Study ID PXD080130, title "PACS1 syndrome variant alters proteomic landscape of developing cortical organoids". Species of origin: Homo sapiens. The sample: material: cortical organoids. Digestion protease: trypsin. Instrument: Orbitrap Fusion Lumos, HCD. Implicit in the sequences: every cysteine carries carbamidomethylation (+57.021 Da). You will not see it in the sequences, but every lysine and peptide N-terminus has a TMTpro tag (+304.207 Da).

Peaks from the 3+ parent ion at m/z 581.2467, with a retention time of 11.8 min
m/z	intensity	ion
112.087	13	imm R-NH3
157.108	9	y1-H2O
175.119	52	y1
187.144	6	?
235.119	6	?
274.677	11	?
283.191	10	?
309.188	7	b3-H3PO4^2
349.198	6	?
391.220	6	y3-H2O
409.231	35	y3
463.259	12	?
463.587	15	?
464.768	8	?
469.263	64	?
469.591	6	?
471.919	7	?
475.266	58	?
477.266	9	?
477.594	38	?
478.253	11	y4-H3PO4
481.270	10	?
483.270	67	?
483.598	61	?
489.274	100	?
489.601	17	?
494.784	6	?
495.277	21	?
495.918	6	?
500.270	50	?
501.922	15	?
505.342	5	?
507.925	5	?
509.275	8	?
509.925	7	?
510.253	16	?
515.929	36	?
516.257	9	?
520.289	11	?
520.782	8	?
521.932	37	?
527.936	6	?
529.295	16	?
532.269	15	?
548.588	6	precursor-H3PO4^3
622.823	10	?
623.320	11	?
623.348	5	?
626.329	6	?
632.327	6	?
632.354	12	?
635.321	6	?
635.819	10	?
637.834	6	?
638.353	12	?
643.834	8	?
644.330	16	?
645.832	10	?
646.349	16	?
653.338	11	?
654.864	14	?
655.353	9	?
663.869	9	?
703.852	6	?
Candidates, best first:
  S[Phospho]RSQS[Phospho]RS[Phospho]PHR - unlikely, 30%
  SRS[Phospho]QS[Phospho]RS[Phospho]PHR - unlikely, 25%
  S[Phospho]RS[Phospho]QSRS[Phospho]PHR - unlikely, 10%
  other - unlikely, 35%
These differ only in where the modification sits.
Measured neutral mass: 1740.718 Da